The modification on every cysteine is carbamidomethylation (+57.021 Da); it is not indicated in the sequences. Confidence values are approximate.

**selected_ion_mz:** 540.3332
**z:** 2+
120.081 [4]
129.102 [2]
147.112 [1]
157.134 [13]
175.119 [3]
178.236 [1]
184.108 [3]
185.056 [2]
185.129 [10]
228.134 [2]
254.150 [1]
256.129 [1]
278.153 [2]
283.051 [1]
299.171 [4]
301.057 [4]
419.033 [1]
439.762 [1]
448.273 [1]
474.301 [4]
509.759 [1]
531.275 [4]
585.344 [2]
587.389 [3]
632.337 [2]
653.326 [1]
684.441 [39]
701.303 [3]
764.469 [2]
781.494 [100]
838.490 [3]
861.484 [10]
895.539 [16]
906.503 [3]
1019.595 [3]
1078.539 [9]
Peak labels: 175.119 y1+ +R | 474.301 y4+ +TVV | 587.389 y5+ +L | 684.441 y6+ +P | 781.494 y7+ +P | 895.539 y8+ +N | 448.273 y8++ | 185.129 b2+ +AL | 299.171 b3+ +N | 764.469 y7-NH3+ | 439.762 y8-NH3++ | 157.134 a2+ | 228.134 int LN
Interpretation: ALNPPLTVVR
How sure: very high, 99%
Precursor mass error: +1.8 ppm; Bonds covered: 6 of 9; Precursor neutral mass: 1078.652 Da; Residues whose order the peaks leave open: A1-L2, T7-V9

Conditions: Organisms in this study: Spodoptera frugiperda and Trichoplusia ni. Conditions of this sample: strain: High Five; material: cells; extract: tryptic peptides, high pH reversed-phase prefractionated; method: MaxQuant Andromeda peak list, HCD FTMS. Proteins were cut into peptides with trypsin. These are deconvoluted peaks, so an ion of higher charge, the precursor included, can appear at its 1+ m/z.